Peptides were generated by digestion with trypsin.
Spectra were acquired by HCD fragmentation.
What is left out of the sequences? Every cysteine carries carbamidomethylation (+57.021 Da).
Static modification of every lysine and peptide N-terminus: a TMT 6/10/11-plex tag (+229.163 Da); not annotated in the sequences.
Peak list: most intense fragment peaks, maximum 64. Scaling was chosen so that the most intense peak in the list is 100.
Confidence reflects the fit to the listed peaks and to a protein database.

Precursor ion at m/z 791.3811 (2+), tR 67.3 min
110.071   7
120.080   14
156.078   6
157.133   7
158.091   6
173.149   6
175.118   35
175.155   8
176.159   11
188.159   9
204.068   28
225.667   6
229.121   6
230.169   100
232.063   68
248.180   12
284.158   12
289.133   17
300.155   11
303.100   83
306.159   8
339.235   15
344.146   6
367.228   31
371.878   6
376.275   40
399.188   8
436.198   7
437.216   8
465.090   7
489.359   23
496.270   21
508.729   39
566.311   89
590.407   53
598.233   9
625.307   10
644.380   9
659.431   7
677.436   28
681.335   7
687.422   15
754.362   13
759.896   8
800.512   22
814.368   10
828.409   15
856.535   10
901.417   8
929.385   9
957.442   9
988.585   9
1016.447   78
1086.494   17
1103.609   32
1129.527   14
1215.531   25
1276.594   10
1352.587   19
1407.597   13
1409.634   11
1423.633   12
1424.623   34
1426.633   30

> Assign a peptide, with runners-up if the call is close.
HEEEFDLFMR
Confidence: firm, 99%

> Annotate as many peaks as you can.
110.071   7 Imm-H
120.080   14 Imm-F
156.078   6 unassigned
157.133   7 unassigned
158.091   6 y1-NH3+
173.149   6 unassigned
175.118   35 y1+
175.155   8 unassigned
176.159   11 unassigned
188.159   9 unassigned
204.068   28 unassigned
225.667   6 unassigned
229.121   6 unassigned
230.169   100 whole tag
232.063   68 unassigned
248.180   12 unassigned
284.158   12 unassigned
289.133   17 y2-NH3+
300.155   11 unassigned
303.100   83 unassigned
306.159   8 y2+
339.235   15 a1+
344.146   6 unassigned
367.228   31 b1+
371.878   6 unassigned
376.275   40 unassigned
399.188   8 unassigned
436.198   7 y3-NH3+
437.216   8 unassigned
465.090   7 unassigned
489.359   23 unassigned
496.270   21 b2+
508.729   39 b6++
566.311   89 y4+
590.407   53 unassigned
598.233   9 unassigned
625.307   10 b3+
644.380   9 unassigned
659.431   7 unassigned
677.436   28 unassigned
681.335   7 y5+
687.422   15 unassigned
754.362   13 b4+
759.896   8 unassigned
800.512   22 unassigned
814.368   10 unassigned
828.409   15 y6+
856.535   10 unassigned
901.417   8 b5+
929.385   9 unassigned
957.442   9 y7+
988.585   9 unassigned
1016.447   78 b6+
1086.494   17 y8+
1103.609   32 unassigned
1129.527   14 b7+
1215.531   25 y9+
1276.594   10 b8+
1352.587   19 unassigned
1407.597   13 unassigned
1409.634   11 unassigned
1423.633   12 unassigned
1424.623   34 unassigned
1426.633   30 unassigned

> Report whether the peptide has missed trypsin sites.
Missed sites: 0.